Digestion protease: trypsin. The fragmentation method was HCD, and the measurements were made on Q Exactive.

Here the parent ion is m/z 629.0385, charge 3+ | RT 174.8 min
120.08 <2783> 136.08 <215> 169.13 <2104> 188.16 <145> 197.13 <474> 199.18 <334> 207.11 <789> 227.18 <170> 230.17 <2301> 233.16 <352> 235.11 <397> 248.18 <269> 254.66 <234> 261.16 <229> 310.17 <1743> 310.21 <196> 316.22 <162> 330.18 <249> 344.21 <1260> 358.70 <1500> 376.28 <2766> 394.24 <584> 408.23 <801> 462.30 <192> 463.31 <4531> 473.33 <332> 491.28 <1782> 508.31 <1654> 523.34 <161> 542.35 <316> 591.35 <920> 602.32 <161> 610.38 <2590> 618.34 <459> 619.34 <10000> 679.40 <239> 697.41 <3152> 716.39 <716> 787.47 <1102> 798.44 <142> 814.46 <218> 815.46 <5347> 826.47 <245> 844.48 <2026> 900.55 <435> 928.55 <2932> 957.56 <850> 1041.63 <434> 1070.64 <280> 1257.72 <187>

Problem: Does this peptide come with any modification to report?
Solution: Yes, specifically a TMT 6/10/11-plex tag on the N-terminus and a TMT 6/10/11-plex tag on K12.

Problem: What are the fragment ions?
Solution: 376.28 (y1 +K[+229.1629]) | 463.31 (y2 +S) | 610.38 (y3 +F) | 697.41 (y4 +S) | 844.48 (y5 +F) | 957.56 (y6 +I) | 1070.64 (y7 +I) | 344.21 (b1 +[+229.1629]-N) | 491.28 (b2 +F) | 619.34 (b3 +Q) | 716.39 (b4 +P) | 815.46 (b5 +V) | 928.55 (b6 +I) | 1041.63 (b7 +I) | 679.40 (y4-H2O) | 826.47 (y5-H2O) | 602.32 (b3-NH3) | 798.44 (b5-NH3) | 1257.72 (b9-H2O) | 316.22 (a1) | 591.35 (a3) | 787.47 (a5) | 900.55 (a6) | 169.13 (PV-CO internal) | 197.13 (PV internal) | 199.18 (II-CO internal) | 207.11 (FS-CO internal) | 227.18 (II internal) | 233.16 (IF-CO internal) | 235.11 (FS internal) | 261.16 (IF internal) | 310.21 (PVI internal) | 120.08 (Imm-F) | 230.17 (intact tag)

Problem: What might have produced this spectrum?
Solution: [+229.1629]-NFQPVIIFSFSK[+229.1629] (99%)